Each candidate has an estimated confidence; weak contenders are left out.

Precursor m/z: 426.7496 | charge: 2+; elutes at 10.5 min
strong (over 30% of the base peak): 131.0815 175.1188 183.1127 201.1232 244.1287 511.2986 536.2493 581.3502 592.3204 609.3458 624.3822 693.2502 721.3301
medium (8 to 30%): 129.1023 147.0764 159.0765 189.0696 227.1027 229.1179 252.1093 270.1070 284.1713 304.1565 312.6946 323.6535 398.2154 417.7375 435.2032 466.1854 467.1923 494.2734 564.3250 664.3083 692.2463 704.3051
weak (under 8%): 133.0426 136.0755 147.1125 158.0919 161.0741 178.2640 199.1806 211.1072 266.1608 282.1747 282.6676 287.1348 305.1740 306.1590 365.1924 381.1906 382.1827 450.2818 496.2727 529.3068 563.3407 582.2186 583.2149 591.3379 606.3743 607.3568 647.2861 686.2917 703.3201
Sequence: EVLLNHK, 0.99
Modified residues: none
Intensity explained: 23%
Taxon: Mus musculus
Neutral mass: 851.485 Da
Order not fixed by the main ion series: E1-V2
What each peak is: 129.1023 y1-H2O, 147.1125 y1, 201.1232 a2, 211.1072 b2-H2O, 229.1179 b2, 266.1608 y2-H2O, 284.1713 y2, 312.6946 y5^2, 365.1924 internal-LNH, 381.1906 y3-NH3, 398.2154 y3, 494.2734 y4-NH3, 511.2986 y4, 607.3568 y5-NH3, 624.3822 y5
Likely co-fragmented peptide: MGQTMER [z=2] - 175.1188 y1, 189.0696 b2, 435.2032 y3, 536.2493 y4, 664.3083 y5, 721.3301 y6

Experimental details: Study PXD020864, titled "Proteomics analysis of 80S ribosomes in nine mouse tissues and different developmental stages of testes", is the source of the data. Origin (species): Mus musculus. Protease for the digest: trypsin. Mass spectrometer Orbitrap Fusion Lumos, fragmentation HCD.